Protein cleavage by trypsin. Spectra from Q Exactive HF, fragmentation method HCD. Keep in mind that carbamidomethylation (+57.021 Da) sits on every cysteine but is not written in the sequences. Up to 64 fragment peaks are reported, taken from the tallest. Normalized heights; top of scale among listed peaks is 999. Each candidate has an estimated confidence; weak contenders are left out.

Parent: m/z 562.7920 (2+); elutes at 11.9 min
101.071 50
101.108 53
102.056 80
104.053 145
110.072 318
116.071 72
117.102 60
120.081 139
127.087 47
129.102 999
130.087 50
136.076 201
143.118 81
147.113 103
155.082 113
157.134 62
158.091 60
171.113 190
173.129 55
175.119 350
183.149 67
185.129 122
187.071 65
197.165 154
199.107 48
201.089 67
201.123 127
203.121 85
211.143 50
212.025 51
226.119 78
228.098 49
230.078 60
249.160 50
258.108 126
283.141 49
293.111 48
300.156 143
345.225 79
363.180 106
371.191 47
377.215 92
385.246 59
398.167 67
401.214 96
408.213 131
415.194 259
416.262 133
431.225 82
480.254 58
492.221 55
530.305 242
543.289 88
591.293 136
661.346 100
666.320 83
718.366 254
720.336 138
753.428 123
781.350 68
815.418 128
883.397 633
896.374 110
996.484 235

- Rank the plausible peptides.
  {"KIYEVEGMR": "99%"}

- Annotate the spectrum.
  101.108 (a1), 102.056 (immonium E), 104.053 (immonium M), 136.076 (immonium Y), 158.091 (y1-NH3), 175.119 (y1), 363.180 (y3), 401.214 (b7-H2O(2+)), 492.221 (y4), 591.293 (y5), 720.336 (y6), 883.397 (y7), 996.484 (y8)

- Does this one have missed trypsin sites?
  missed=1; after K1.

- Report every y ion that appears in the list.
  y1, y3, y4, y5, y6, y7 and y8.